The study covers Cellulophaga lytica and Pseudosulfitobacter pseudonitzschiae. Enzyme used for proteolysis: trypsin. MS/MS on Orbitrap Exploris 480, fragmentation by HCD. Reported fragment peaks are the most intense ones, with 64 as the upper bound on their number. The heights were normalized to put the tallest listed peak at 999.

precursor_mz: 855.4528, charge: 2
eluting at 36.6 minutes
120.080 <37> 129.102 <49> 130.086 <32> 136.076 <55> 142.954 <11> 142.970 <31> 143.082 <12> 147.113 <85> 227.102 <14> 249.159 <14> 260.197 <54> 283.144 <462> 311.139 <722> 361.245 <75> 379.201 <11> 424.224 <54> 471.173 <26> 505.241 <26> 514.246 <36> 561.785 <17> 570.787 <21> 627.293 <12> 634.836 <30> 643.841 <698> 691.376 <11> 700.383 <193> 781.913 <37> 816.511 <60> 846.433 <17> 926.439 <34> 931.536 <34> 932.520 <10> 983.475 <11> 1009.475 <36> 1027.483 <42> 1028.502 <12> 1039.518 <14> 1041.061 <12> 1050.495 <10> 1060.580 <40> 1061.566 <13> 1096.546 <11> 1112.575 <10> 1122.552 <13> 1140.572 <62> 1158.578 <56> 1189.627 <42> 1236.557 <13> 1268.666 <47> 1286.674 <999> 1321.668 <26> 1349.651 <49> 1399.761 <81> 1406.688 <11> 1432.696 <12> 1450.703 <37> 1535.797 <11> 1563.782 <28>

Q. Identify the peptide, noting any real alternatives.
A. FYIPEEDRWITLK (very high)

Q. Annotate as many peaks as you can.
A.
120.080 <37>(immonium F) 129.102 <49>(y1-H2O) 130.086 <32>(y1-NH3) 136.076 <55>(immonium Y) 142.954 <11>(?) 142.970 <31>(?) 143.082 <12>(?) 147.113 <85>(y1) 227.102 <14>(internal-PE) 249.159 <14>(?) 260.197 <54>(y2) 283.144 <462>(a2) 311.139 <722>(b2) 361.245 <75>(y3) 379.201 <11>(?) 424.224 <54>(b3) 471.173 <26>(internal-PEED) 505.241 <26>(?) 514.246 <36>(?) 561.785 <17>(?) 570.787 <21>(?) 627.293 <12>(?) 634.836 <30>(y10-H2O^2) 643.841 <698>(y10^2) 691.376 <11>(y11-H2O^2) 700.383 <193>(y11^2) 781.913 <37>(y12^2) 816.511 <60>(y6) 846.433 <17>(?) 926.439 <34>(?) 931.536 <34>(y7) 932.520 <10>(?) 983.475 <11>(?) 1009.475 <36>(?) 1027.483 <42>(?) 1028.502 <12>(?) 1039.518 <14>(?) 1041.061 <12>(?) 1050.495 <10>(b8) 1060.580 <40>(y8) 1061.566 <13>(?) 1096.546 <11>(?) 1112.575 <10>(?) 1122.552 <13>(?) 1140.572 <62>(?) 1158.578 <56>(?) 1189.627 <42>(y9) 1236.557 <13>(?) 1268.666 <47>(y10-H2O) 1286.674 <999>(y10) 1321.668 <26>(?) 1349.651 <49>(b10) 1399.761 <81>(y11) 1406.688 <11>(?) 1432.696 <12>(b11-H2O) 1450.703 <37>(b11) 1535.797 <11>(a12) 1563.782 <28>(b12)

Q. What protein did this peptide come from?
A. Large ribosomal subunit protein bL28 (rpmB, F0R9J4, Cellulophaga lytica), residues 38 to 50.

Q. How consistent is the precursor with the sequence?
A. Using the theoretical m/z of 855.4485, one obtains an error of +5.0 ppm.

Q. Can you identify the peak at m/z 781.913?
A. At m/z 781.913 the ion is y12^2, which denotes the last 12 residues (YIPEEDRWITLK), charge 2+.

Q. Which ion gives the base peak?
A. That peak, m/z 1286.674, is y10: the last 10 residues (PEEDRWITLK), charge 1+.